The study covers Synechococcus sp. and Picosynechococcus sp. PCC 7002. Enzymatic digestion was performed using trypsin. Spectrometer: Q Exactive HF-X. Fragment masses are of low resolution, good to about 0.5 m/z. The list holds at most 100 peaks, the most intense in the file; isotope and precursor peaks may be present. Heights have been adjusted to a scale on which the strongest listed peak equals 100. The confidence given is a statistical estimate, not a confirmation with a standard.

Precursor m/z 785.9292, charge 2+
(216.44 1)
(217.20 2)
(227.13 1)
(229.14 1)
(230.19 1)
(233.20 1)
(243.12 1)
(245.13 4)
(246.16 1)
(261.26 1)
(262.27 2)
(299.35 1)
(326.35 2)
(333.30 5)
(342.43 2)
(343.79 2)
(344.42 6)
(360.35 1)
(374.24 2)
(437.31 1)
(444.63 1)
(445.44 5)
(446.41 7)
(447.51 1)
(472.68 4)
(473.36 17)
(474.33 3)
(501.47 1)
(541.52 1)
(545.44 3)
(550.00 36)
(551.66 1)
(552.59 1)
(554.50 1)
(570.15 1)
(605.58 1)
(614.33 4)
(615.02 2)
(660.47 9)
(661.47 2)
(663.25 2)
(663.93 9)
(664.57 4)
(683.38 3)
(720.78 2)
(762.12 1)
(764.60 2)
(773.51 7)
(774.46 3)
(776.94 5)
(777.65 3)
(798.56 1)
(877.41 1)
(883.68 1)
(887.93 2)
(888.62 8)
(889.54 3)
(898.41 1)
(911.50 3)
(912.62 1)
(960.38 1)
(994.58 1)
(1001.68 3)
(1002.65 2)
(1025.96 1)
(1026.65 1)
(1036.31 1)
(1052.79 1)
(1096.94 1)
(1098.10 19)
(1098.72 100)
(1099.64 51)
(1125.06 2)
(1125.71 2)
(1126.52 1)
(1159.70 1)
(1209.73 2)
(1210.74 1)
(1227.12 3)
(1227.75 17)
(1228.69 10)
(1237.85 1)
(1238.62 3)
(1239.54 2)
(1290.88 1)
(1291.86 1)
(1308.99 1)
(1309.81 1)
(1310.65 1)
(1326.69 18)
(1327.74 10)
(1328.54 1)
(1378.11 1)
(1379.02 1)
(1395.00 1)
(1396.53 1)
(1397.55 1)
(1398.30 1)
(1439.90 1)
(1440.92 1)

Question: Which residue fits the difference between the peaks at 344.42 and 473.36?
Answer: A residue mass of 129.04, that of glutamate (E), matches the observed gap of 128.94.

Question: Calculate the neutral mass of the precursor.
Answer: With 1.00728 as the proton mass, (m/z − 1.00728) × 2 = 1569.844 Da.

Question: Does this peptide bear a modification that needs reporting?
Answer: Nope.

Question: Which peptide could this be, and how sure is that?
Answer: MIVEPIDLDVIASR (prob. 99%)

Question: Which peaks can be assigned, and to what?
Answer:
- y3, 333.30
- y4, 446.41
- y5, 545.44
- y6, 660.47
- y7, 773.51
- y8, 888.62
- y9, 1001.68
- y10, 1098.72
- y10^2, 550.00
- y11, 1227.75
- y12, 1326.69
- y12^2, 663.93
- y13^2, 720.78
- b3, 344.42
- b4, 473.36
- b6, 683.38
- b8, 911.50
- b11, 1238.62
- y11-H2O, 1209.73
- a4, 445.44
- precursor-H2O^2, 776.94
- y4 isotope, 447.51
- b4 isotope, 474.33
- y6 isotope, 661.47
- y7 isotope, 774.46
- y8 isotope, 889.54
- b8 isotope, 912.62
- y9 isotope, 1002.65
- y10 isotope, 1099.64
- y11 isotope, 1228.69
- b11 isotope, 1239.54
- y12 isotope, 1327.74